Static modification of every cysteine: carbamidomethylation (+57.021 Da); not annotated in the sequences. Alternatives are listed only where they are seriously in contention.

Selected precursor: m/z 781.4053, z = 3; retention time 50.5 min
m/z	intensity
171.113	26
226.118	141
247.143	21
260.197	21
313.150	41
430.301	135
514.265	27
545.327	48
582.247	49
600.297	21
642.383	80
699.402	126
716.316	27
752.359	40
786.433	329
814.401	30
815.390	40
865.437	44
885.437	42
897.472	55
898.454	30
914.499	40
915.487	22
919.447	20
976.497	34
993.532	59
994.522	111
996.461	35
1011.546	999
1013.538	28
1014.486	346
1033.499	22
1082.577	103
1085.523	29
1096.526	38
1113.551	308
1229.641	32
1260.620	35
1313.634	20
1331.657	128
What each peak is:
171.113: b(2)
226.118: internal PQ
247.143: internal VF
260.197: y(2)
313.150: internal PQS
430.301: y(4)
514.265: b(5)
545.327: y(5)
582.247: internal PQSGPN[Deamidated]
642.383: y(6)
699.402: y(7)
786.433: y(8)
814.401: b(8)
885.437: b(9)
897.472: y(9)-NH3
914.499: y(9)
993.532: y(10)-H2O
994.522: y(10)-NH3
996.461: b(10)-H2O
1011.546: y(10)
1014.486: b(10)
1033.499: b(21)-NH3 2+
1082.577: y(11)
1096.526: b(11)-NH3
1113.551: b(11)
1229.641: y(12)
1260.620: b(12)
1313.634: b(13)-H2O
1331.657: b(13)
Assignment: GLQNTGKDAEVFAPQSGPN[Deamidated]GLIK
Assignment confidence: 99%
Modifications: deamidation on N19 | Chemical formula: C102H164N28O35 | Theoretical neutral mass: 2341.1914 Da | Share of listed intensity explained: 91% | Bond coverage: 15 of 22 | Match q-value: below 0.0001 | From protein: Uricase (SMACR_02127, A0A8S8ZWE1) | Protein positions: 280-302

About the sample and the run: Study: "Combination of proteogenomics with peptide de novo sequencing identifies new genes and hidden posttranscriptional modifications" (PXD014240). The sample analysed here came from Sordaria macrospora. Sample details: strain: R19027 (wild type); genotype: wild type; genome: PRJNA391581; material: mycelium; time: 7 days; medium: BMM liquid medium; method: trypsin digestion, pH 8. The protein sample was treated with trypsin for digestion.